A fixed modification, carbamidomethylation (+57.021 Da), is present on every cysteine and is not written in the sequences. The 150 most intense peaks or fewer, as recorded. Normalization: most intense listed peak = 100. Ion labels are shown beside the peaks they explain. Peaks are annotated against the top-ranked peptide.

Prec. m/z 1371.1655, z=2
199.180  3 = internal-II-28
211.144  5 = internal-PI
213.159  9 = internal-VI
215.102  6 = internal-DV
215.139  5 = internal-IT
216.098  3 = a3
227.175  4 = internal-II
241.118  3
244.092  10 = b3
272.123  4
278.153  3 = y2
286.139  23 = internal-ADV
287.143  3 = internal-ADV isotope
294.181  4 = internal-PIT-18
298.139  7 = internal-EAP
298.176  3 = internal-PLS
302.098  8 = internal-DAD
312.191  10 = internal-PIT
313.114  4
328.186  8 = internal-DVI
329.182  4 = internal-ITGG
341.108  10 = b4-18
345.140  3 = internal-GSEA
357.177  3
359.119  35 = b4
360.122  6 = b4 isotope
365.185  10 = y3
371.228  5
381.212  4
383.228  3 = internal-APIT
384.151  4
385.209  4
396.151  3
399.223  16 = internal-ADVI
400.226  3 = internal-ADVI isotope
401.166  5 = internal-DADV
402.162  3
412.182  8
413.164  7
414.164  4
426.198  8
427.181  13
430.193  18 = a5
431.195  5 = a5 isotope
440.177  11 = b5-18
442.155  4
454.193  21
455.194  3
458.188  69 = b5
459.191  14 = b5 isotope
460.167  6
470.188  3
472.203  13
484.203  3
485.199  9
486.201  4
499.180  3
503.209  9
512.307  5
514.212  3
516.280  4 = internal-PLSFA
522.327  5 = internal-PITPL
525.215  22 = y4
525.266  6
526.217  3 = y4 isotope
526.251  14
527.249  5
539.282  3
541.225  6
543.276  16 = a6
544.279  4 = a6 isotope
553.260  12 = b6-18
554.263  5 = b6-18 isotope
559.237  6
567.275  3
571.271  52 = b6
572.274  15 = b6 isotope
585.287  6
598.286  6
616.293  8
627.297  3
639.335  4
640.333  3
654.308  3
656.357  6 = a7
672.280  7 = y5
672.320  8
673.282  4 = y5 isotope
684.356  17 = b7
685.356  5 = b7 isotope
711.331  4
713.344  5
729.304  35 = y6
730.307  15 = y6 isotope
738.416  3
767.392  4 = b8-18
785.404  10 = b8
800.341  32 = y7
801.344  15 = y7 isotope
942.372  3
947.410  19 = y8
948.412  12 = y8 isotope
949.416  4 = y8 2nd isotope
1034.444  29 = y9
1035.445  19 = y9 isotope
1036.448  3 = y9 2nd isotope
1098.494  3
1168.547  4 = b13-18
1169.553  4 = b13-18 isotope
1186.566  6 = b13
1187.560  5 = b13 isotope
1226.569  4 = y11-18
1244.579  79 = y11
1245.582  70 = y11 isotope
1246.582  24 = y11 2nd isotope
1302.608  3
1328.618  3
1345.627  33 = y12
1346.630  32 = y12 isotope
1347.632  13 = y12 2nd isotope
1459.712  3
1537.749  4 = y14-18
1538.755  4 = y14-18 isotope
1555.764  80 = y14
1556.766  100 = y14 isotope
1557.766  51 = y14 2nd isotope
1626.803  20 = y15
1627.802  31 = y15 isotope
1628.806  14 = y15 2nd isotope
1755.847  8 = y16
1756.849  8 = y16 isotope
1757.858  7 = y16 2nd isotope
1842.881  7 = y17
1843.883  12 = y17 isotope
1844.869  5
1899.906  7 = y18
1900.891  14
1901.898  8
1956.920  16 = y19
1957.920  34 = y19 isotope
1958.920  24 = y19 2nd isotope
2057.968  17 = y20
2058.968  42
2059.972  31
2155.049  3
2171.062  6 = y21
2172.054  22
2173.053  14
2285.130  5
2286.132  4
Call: GDADVIITGGSEAPITPLSFAGFCSMK - 99%
Elemental formula: C120H189N29O40S2
From protein: 3-oxoacyl-[acyl-carrier-protein] synthase 2 (Cthe_0932, A3DDY7)
Protein positions: 180-206
Taxon: Acetivibrio thermocellus
Measured neutral mass: 2740.316 Da
Stretches of unproven order: G1-A3, P14-I15, P17-L18, M26-K27

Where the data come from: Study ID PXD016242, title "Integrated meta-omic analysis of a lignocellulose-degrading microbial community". Conditions of this sample: organism: SEM1b microbial consortium (Ruminiclostridium thermocellum, Coprothermobacter proteolyticus, Methanothermobacter thermautotrophicus and others); material: cells from culture; medium: spruce cellulose medium; time: 13 h. The peptides result from digestion with trypsin. The spectra come from Q Exactive, and fragmentation was by HCD.